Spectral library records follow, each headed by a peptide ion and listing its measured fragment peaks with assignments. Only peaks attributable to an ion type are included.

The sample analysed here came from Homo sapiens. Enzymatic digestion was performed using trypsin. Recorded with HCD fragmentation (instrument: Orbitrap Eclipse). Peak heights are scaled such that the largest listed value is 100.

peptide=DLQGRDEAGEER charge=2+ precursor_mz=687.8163
<pre>
{175.117, 83} "y1"
{201.122, 45} "a2"
{229.118, 43} "b2"
{304.162, 73} "y2"
{357.178, 39} "b3"
{561.271, 22} "y5"
{630.307, 100} "y11++"
{679.304, 53} "p-NH3++"
{685.334, 30} "b6"
{690.317, 28} "y6"
{1001.418, 27} "y9-NH3"
{1071.473, 46} "b10"
{1200.513, 21} "b11"
</pre>
How sure: very high, 99%